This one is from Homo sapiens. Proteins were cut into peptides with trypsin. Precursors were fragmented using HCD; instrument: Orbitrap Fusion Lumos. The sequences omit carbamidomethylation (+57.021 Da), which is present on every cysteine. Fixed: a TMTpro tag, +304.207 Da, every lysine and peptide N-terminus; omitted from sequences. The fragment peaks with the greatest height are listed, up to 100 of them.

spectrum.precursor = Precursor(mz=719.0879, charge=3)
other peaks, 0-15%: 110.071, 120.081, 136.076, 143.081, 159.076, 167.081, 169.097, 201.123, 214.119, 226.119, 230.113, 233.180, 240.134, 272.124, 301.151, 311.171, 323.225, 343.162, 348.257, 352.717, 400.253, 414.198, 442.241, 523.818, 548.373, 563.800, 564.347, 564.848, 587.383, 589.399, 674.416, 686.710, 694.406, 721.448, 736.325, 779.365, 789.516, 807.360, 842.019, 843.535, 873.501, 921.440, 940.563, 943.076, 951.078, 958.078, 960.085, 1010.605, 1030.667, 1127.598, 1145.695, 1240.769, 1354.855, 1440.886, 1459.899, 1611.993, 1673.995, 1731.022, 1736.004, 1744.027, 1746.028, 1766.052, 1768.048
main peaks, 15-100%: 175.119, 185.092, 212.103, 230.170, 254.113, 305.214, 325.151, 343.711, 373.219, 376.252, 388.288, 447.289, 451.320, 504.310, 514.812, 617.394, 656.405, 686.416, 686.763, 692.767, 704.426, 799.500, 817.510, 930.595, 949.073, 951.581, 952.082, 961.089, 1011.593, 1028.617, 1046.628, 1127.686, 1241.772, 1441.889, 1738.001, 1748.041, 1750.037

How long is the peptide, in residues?
The peptide is 15 residues long.

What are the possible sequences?
AAGISLIVPGKS[Phospho]PTR - 98%

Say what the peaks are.
y1 = 175.119, y3 = 373.219, y7(2+) = 563.800, b1 = 376.252, b2 = 447.289, b3 = 504.310, b4 = 617.394, b5 = 704.426, b6 = 817.510, b7 = 930.595, y4-H3PO4 = 442.241, y7-H3PO4 = 1028.617, y7-H3PO4(2+) = 514.812, y8-H3PO4 = 1127.686, y8-H3PO4(2+) = 564.347, y9-H3PO4 = 1240.769, y11-H3PO4 = 1440.886, b6-H2O = 799.500, a1 = 348.257, a4 = 589.399, a6 = 789.516, int(IS) = 201.123, int(PGK) = 587.383, whole tag = 305.214, y8-H3PO4(2+) M+1 = 564.848, y9-H3PO4 M+1 = 1241.772

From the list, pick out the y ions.
y1, y3 and y7.

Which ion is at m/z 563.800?
The peak at m/z 563.800 comes from y7(2+), that is, the last 7 residues (PGKSPTR), charge 2+.